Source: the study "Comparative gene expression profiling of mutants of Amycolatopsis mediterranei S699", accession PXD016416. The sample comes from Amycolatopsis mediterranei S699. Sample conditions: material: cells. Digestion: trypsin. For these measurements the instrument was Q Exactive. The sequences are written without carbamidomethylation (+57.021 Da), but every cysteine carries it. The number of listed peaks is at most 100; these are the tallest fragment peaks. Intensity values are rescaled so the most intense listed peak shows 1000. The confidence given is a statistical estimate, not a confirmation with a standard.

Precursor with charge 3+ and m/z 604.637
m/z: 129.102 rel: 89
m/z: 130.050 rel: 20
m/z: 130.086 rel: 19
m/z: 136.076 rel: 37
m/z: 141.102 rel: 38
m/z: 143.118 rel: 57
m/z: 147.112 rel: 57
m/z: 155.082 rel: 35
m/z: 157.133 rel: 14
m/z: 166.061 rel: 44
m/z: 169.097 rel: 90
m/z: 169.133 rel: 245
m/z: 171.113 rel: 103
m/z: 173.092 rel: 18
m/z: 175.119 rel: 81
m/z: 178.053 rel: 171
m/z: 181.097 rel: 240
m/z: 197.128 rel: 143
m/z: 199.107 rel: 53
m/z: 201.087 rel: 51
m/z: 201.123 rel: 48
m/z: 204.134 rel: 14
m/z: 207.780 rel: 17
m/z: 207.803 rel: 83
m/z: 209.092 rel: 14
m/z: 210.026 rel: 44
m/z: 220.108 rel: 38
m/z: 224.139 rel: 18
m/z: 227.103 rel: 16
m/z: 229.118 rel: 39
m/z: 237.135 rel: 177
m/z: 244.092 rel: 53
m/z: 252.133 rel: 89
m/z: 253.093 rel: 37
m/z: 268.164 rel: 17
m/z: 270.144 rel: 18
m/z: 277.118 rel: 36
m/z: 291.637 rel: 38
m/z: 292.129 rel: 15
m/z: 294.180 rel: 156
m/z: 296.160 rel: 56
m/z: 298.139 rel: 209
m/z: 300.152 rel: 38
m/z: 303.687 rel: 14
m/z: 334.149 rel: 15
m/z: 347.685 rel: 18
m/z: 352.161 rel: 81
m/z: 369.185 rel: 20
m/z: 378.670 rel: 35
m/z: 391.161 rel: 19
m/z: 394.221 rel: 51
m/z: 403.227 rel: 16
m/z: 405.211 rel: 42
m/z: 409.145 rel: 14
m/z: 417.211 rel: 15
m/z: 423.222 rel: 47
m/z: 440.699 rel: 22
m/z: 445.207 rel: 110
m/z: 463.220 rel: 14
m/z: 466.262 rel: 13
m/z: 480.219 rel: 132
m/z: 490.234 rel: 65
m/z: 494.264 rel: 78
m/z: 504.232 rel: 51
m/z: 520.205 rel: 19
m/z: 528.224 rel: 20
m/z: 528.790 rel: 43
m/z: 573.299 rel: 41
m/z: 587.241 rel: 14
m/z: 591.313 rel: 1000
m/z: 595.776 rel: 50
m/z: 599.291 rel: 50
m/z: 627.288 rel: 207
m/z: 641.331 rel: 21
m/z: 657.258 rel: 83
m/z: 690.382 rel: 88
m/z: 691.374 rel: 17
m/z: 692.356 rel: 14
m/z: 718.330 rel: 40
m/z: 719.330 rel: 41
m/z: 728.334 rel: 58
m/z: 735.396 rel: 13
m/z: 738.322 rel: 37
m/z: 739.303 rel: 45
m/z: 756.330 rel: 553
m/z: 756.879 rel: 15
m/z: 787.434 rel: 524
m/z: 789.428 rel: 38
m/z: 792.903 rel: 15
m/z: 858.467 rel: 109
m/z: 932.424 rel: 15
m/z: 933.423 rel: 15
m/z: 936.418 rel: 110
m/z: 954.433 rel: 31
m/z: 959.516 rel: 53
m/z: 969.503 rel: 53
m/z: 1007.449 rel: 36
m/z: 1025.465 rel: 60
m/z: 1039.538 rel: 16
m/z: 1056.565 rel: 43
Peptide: VHDQFEPTAPVPAEFK
Match probability: 0.99
Modified residues: none
Chemical formula: C84H122N20O25
Calculated mass: 1810.8890 Da
Explained intensity: 80%
Bonds covered: 14 of 15
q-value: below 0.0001
Protein: ABC transporter substrate-binding protein (RAM_46490, A0A9R0P7F7)
Position in protein: 241-256
Protein's organism: Amycolatopsis mediterranei
Order taken from the database: V1-H2
Assigned peaks:
591.313 y(5)
756.330 b(6)
787.434 y(7)
169.133 int(PV-CO)
181.097 int(PT-H2O)
298.139 int(PAE)
627.288 b(5)
237.135 b(2)
294.180 y(2)
197.128 int(PV)
480.219 b(4)
936.418 b(8)-H2O
445.207 int(PAEF)
858.467 y(8)
171.113 int(PT-CO)
169.097 int(AP)
129.102 y(1)-H2O
252.133 int(PTA-H2O)
690.382 y(6)
352.161 b(3)
494.264 y(4)
1025.465 b(9)
728.334 a(6)
147.112 y(1)
296.160 y(5)^2
199.107 int(PT)
959.516 y(9)
244.092 int(DQ)
504.232 b(9)-H2O^2
201.087 int(AE)
394.221 y(7)^2
599.291 a(5)
423.222 y(3)
739.303 b(6)-NH3
528.790 y(10)^2
1056.565 y(10)
405.211 y(3)-H2O
573.299 y(5)-H2O
141.102 int(AP-CO)
738.322 b(6)-H2O
253.093 int(HD)
1007.449 b(9)-H2O
277.118 int(FE)
155.082 int(TA-H2O)
378.670 b(6)^2
954.433 b(8)
641.331 int(PVPAEF)
520.205 int(DQFE)
130.086 y(1)-NH3
391.161 int(DQF)
270.144 int(PTA)
173.092 int(TA)
268.164 int(APV)
227.103 int(EP)
1039.538 y(10)-NH3
334.149 b(3)-H2O
209.092 int(EP-H2O)
466.262 int(PTAPV)